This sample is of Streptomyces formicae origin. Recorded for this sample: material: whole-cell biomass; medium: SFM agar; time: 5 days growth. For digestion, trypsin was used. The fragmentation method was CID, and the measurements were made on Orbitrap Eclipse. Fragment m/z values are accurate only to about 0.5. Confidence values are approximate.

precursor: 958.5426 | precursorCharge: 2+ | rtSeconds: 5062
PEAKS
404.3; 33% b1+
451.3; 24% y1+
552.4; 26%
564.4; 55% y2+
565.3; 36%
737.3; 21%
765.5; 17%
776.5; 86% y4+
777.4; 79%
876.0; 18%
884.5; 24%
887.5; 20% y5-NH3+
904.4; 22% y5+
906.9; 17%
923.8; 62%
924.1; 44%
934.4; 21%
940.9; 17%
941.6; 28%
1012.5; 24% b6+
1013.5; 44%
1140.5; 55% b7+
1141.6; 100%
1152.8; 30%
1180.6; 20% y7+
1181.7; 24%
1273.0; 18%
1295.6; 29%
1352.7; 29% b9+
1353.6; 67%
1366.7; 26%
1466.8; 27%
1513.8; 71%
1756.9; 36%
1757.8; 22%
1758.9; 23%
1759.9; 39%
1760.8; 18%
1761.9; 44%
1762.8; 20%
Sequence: (+304.21)-VFANFEQPDLK(+304.21) (firm, 99%)
Formula: C77[13C]14H140N16[15N]4O24 | Calculated monoisotopic mass: 1915.0700 Da | Error: +0.3 ppm | Intensity explained: 26% | Cleavages seen: 6 of 10 | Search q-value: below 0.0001 | Organism: Streptomyces formicae | Measured neutral mass: 1915.071 Da